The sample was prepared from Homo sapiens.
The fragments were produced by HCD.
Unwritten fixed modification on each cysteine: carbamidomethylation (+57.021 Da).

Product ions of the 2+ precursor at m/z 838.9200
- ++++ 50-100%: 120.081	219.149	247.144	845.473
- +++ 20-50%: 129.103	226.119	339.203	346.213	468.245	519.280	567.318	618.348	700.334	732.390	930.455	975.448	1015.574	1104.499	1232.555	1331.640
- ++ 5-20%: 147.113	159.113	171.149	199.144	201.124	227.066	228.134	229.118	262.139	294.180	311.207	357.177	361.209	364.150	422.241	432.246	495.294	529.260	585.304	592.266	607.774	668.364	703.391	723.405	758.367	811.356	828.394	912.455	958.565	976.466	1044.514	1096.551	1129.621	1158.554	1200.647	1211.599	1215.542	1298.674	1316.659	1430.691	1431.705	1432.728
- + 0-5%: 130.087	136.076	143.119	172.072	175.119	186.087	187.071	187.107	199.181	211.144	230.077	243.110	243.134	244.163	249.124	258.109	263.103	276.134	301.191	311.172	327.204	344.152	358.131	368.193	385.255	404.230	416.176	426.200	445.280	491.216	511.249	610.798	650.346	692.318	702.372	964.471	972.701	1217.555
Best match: FVVVQEFQDYQFK
Reliability: 99%
Elemental formula: C81H113N17O22 | Theoretical neutral mass: 1675.8246 Da | Mass error: +0.5 ppm | Matched intensity: 40% | Cleavages seen: 11 of 12 | Precursor neutral mass: 1675.825 Da | Order taken from the database: F1-V2
Peak labels: 120.081 is Imm-F; 129.103 is y1-18; 130.087 is y1-17; 136.076 is Imm-Y; 147.113 is y1; 219.149 is a2; 247.144 is b2; 294.180 is y2; 327.204 is int. VVQ; 346.213 is b3; 357.177 is int. VQE; 404.230 is y3-18; 422.241 is y3; 445.280 is b4; 585.304 is y4; 607.774 is y9-18(2+); 700.334 is y5; 702.372 is b6; 811.356 is y6-17; 828.394 is y6; 975.448 is y7; 1104.499 is y8; 1215.542 is y9-17; 1232.555 is y9; 1331.640 is y10; 1430.691 is y11; 1431.705 is y11 M+1